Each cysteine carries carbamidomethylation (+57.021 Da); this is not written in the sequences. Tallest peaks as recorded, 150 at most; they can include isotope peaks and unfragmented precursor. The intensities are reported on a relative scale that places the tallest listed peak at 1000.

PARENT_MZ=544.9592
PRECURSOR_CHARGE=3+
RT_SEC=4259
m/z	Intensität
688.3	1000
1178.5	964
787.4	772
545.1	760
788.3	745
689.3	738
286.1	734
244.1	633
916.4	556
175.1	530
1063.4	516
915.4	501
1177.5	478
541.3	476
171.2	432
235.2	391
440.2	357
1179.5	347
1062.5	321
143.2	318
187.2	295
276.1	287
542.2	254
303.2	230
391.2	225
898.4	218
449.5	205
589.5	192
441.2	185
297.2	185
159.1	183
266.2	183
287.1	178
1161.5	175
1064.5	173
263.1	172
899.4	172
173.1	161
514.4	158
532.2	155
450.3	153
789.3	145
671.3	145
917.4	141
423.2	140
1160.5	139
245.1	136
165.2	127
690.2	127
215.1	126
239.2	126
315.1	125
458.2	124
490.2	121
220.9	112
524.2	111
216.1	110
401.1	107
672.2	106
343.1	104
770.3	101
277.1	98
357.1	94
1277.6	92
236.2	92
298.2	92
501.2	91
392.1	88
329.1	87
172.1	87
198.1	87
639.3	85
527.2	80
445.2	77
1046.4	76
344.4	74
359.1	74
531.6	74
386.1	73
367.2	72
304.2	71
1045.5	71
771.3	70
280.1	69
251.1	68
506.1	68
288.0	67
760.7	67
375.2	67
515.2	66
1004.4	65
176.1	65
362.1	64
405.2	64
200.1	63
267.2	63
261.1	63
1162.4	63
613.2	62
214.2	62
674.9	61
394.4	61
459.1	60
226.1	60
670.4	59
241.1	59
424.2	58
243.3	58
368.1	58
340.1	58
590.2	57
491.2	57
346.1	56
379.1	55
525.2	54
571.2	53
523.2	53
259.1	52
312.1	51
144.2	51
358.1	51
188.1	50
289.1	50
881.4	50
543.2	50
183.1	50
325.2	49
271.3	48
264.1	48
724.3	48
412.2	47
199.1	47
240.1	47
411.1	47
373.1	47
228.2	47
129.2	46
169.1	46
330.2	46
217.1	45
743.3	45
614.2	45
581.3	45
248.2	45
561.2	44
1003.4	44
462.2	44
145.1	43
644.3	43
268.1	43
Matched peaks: 175.1 [y2 +GV], 303.2 [y3 +K], 440.2 [y4 +H], 541.3 [y5 +T], 688.3 [y6 +F], 787.4 [y7 +V], 394.4 [y7²⁺], 915.4 [y8 +Q], 458.2 [y8²⁺], 1062.5 [y9 +F], 532.2 [y9²⁺], 1177.5 [y10 +D], 589.5 [y10²⁺], 639.3 [y11²⁺ +V], 171.2 [b2 +LG], 286.1 [b3 +D], 357.1 [b4 +A], 571.2 [b6 +VD], 423.2 [y4-NH3], 671.3 [y6-NH3], 898.4 [y8-NH3], 1160.5 [y10-NH3], 143.2 [a2], 329.1 [a4]
Proposed peptide: LGDAVDFQVFTHKGV (prob. 90%)
PTMs: none | Formula: C75H113N19O22 | From protein: Putative major head protein (ORF122, F1D1E5) | Residues: 240-254 | Observed mass: 1631.856 Da | Cleavage: one end was not made by the enzyme

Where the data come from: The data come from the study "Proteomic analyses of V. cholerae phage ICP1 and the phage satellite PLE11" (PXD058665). The study covers Vibrio cholerae O1 biovar El Tor str. N16961 and Vibrio phage ICP1_2006_E. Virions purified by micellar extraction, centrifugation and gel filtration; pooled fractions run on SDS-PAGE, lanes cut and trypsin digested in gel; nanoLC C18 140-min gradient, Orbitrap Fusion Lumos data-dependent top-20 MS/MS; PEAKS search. Experimental condition: strain: ICP1_2006_Dha_E deltaCRISPR deltacas2-3; material: purified ICP1 virions; genotype: PLE-negative host; treatment: infection with ICP1_2006_Dha_E deltaCRISPR deltacas2-3 at MOI 2.5. Peptides were produced with trypsin as the protease. Precursors were fragmented using HCD; instrument: Orbitrap Fusion Lumos. Fragment masses are of low resolution, good to about 0.5 m/z.